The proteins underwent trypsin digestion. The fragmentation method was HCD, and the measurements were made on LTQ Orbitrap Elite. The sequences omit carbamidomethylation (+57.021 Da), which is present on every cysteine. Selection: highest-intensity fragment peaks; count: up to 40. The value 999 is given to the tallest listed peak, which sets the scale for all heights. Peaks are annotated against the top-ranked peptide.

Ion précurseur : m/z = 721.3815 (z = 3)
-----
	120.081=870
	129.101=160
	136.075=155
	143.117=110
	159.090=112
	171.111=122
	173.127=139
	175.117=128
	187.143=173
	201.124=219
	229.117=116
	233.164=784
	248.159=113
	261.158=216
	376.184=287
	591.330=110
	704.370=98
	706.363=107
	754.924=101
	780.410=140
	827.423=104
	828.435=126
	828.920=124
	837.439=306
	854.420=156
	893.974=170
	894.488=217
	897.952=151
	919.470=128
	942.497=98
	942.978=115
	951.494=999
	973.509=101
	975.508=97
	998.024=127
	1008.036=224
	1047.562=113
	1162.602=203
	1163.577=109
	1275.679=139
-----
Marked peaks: 951.494 is y17(2+) | 120.081 is imm. F | 233.164 is a2 | 837.439 is y15(2+) | 376.184 is b3 | 1008.036 is y18(2+) | 201.124 is internal LD-CO | 261.158 is b2 | 1162.602 is y10 | 893.974 is y16(2+) | 129.101 is y1-H2O | 780.410 is y14(2+) | 1275.679 is y11 | 919.470 is y8 | 828.435 is y15-H2O(2+) | 828.920 is y15-NH3(2+) | 229.117 is internal LD | 942.978 is y17-NH3(2+) | 1047.562 is y9 | 248.159 is y2 | 591.330 is y5 | 706.363 is y6 | 942.497 is y17-H2O(2+)
Peptide candidates:
- FLDINGNLIDKNVDTELTK | firm
Mods: none; Intensity explained: 73%; Backbone bonds with an ion: 12 of 18; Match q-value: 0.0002